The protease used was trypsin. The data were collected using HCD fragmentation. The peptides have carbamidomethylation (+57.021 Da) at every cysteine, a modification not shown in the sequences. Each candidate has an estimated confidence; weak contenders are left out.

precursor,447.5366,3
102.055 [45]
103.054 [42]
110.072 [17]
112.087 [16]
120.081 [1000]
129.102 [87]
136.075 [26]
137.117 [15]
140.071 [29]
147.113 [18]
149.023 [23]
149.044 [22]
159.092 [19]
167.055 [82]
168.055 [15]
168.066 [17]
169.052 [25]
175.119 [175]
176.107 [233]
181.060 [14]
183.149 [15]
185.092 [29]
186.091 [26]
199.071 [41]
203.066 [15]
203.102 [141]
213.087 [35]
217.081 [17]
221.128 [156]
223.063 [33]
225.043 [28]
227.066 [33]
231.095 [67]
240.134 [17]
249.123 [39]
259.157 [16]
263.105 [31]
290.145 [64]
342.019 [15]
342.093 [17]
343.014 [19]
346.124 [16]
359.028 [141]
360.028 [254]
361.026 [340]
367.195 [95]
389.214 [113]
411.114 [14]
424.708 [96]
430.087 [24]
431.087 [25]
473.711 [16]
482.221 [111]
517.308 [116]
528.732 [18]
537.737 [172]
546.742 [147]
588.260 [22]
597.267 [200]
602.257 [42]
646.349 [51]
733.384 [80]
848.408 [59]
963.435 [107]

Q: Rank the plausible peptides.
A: FTEN[Deamidated]DSEKVDR (confident)

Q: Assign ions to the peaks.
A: 175.12 y1; 290.15 y2; 389.21 y3; 517.31 y4; 259.16 y4 2+; 646.35 y5; 733.38 y6; 367.20 y6 2+; 848.41 y7; 424.71 y7 2+; 963.44 y8; 482.22 y8 2+; 546.74 y9 2+; 597.27 y10 2+; 249.12 b2; 473.71 y8-NH3 2+; 537.74 y9-H2O 2+; 588.26 y10-H2O 2+; 221.13 a2; 199.07 internal SE-H2O; 203.07 internal DS; 203.10 internal TE-CO; 213.09 internal TE-H2O; 217.08 internal SE; 231.10 internal TE; 346.12 internal TEN[Deamidated]; 102.06 imm. E; 112.09 imm. R-NH3; 120.08 imm. F

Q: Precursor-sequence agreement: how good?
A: The mass error is -0.9 ppm, as the calculated m/z is 447.5370.

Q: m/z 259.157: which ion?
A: The m/z 259.157 peak is y4 2+, meaning the last 4 residues (KVDR), charge 2+.

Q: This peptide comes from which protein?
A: Beta-catenin-like protein 1 (CTNNBL1, Q8WYA6), residues 430 to 440.

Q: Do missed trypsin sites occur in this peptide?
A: The sequence shows 1: after K8.